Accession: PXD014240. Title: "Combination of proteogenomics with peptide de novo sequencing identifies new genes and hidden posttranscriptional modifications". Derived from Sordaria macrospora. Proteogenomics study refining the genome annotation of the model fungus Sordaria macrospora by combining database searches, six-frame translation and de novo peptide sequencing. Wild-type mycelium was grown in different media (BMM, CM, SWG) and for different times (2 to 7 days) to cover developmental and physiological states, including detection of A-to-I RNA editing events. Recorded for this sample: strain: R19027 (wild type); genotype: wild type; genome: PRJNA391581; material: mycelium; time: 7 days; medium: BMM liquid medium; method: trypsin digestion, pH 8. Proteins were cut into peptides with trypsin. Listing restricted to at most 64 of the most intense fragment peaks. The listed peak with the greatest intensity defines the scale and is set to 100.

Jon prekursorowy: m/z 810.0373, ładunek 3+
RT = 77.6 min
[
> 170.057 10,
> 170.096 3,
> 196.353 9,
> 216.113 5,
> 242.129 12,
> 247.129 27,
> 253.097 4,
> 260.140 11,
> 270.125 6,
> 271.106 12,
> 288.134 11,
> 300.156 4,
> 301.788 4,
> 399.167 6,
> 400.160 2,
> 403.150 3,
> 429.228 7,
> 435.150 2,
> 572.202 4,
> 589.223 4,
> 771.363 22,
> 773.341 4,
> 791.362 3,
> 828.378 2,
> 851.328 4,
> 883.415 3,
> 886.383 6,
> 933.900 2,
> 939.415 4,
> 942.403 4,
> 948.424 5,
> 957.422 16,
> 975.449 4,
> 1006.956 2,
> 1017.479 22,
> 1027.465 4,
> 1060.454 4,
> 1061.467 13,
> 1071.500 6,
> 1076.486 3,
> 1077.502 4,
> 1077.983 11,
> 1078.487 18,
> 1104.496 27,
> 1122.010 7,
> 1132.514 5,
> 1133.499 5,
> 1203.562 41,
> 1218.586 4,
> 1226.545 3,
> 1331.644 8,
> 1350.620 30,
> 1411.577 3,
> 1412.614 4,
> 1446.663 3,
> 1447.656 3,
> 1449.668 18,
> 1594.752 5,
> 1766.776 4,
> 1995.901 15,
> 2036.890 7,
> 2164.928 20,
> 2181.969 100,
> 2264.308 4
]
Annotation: y(2) at 247.129; a(2) at 260.140; b(2)-H2O at 270.125; b(2) at 288.134; int(ELG) at 300.156; b(3)-H2O at 399.167; int(GDFD) at 435.150; b(5) at 589.223; b(7) at 851.328; y(9) at 1017.479; b(9)-H2O at 1060.454; b(9)-NH3 at 1061.467; b(9) at 1078.487; y(10) at 1132.514; y(11) at 1203.562; y(12) at 1350.620; y(13) at 1449.668; b(17) at 1995.901; b(19)-NH3 at 2164.928; b(19) at 2181.969
Putative peptide: WTEGDFDKVFADGREELGEIN(+0.98) 0.90
Modifications: deamidation on N21; Formula: C107H154N26O39; Calculated mass: 2427.0866 Da; Precursor error: +1.4 ppm; Explained intensity: 57%; Backbone bonds with an ion: 10 of 20; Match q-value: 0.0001; Precursor neutral mass: 2427.090 Da; Order not shown by the fragments: W1-T2, E3-D5, F6-D7, G13-L17, G18-E19, I20-N21